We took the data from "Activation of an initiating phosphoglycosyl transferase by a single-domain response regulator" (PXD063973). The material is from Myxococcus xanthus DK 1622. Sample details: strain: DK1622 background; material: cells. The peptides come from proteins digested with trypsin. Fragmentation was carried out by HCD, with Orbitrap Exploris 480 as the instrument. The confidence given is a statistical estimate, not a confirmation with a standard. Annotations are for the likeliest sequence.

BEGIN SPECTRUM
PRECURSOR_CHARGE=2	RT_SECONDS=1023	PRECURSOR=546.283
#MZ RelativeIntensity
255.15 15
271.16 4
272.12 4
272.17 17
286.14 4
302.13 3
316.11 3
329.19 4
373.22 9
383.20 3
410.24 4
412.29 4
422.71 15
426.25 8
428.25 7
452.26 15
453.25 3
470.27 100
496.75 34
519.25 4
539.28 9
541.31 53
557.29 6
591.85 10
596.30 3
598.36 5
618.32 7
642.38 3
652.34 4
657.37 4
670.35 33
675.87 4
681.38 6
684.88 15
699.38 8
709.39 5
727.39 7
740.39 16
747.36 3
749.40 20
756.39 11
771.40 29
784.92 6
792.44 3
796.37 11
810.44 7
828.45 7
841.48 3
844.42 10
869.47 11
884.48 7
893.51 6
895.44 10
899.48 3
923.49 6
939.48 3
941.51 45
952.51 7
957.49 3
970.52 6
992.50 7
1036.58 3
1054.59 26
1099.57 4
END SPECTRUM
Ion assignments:
- 496.75: y8^2
- 796.37: y6
- 895.44: y7
- 992.50: y8
Sequence: VPVEEYVEK
Reliability: 90%
Molecular formula: C50H78N10O17; Calculated monoisotopic mass: 1090.5546 Da; Share of listed intensity explained: 9%; Cleavages seen: 3 of 8; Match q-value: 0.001; Measured neutral mass: 1090.551 Da; Residues the ladder does not order: E4-K9